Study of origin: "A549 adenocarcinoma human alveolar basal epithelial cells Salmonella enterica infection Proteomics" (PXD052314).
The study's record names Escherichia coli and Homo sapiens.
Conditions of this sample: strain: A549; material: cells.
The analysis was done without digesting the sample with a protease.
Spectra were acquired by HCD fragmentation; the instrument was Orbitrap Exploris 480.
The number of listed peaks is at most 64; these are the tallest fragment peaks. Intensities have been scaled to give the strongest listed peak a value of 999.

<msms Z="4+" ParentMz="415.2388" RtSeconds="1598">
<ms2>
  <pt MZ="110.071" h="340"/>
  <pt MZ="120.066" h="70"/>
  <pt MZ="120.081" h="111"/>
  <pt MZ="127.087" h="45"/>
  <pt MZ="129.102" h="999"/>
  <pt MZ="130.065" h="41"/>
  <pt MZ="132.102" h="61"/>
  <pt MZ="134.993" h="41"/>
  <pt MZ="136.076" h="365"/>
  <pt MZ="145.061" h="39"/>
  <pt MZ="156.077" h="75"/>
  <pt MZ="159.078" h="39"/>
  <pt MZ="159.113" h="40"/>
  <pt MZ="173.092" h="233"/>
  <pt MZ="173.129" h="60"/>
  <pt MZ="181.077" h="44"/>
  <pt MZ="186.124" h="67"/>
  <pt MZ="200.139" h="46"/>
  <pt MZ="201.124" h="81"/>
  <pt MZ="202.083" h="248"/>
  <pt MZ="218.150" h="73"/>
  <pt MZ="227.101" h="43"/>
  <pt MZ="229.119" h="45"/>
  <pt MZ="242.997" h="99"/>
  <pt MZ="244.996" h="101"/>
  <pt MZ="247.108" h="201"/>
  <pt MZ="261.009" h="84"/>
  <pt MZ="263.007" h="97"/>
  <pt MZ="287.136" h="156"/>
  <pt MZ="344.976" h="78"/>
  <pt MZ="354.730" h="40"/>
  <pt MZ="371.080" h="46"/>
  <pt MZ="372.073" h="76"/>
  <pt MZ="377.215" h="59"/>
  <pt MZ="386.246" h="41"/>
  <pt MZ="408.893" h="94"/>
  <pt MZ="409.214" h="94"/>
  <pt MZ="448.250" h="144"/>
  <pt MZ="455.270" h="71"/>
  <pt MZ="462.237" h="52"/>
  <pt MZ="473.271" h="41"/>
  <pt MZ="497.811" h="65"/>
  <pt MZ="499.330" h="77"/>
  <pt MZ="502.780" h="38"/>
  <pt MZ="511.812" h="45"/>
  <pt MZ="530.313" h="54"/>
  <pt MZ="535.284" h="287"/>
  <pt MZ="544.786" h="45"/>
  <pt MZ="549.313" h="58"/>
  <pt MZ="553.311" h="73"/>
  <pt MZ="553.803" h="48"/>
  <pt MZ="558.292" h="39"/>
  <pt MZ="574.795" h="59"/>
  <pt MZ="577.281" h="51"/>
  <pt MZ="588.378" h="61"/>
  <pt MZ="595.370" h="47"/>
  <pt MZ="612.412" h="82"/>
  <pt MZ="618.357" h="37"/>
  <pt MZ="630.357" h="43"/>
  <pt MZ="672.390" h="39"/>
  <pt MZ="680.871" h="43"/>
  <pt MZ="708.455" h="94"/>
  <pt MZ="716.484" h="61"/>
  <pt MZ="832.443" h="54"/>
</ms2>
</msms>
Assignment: SNLPKARAALTSARTT (0.99)
Mods: none
Monoisotopic mass: 1656.9271 Da
Share of listed intensity explained: 15%
From protein: 26S proteasome non-ATPase regulatory subunit 11 (PSMD11, O00231)
Residues whose order the peaks leave open: S1-N2, P4-A9, R14-T15
Peak labels:
  120.066 y1+
  202.083 b2+
  377.215 y3+
  448.250 y4+
  455.270 b9++
  511.812 b10++
  535.284 y5+
  672.390 y13++